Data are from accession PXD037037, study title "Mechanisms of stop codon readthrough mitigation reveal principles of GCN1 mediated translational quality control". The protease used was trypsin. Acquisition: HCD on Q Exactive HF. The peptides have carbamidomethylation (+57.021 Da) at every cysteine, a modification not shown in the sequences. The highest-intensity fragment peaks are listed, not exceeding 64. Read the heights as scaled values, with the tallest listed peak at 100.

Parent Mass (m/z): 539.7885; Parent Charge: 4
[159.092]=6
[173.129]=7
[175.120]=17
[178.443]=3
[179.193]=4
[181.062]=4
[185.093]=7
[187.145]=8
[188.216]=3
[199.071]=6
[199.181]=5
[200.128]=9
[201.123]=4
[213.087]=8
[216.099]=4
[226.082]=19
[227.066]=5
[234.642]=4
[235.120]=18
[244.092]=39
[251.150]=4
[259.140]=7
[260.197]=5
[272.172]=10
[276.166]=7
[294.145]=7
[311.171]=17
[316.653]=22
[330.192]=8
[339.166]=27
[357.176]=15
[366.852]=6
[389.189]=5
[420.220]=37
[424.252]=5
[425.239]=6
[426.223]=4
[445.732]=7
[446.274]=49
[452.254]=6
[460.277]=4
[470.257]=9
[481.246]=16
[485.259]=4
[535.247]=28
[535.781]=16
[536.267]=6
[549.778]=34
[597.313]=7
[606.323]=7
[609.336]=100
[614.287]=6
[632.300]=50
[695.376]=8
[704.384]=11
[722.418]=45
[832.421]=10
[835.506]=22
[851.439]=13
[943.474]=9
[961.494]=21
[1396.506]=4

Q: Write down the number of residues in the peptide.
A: 19 residues in total.

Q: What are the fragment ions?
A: y1 (175.120) | b2 (235.120) | y6^2+ (316.653) | b3-H2O (330.192) | y7-H2O^2+ (357.176) | b9^3+ (366.852) | b6^2+ (389.189) | y4 (420.220) | b7^2+ (445.732) | b8^2+ (481.246) | b4 (485.259) | y5 (535.247) | b9^2+ (549.778) | b10-H2O^2+ (597.313) | b10^2+ (606.323) | y6-H2O (614.287) | y6 (632.300) | b12-H2O^2+ (704.384) | y8 (832.421) | b8-H2O (943.474) | b8 (961.494)

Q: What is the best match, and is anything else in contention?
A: HPLHYELAHLITVPDASSR
Reliability: firm
Likely also present: ENLLYGLTR, 2+, precursor 539.80. Ions: b2 (244.092) | y2 (276.166) | y4 (446.274) | y5 (609.336) | y6 (722.418) | y7 (835.506)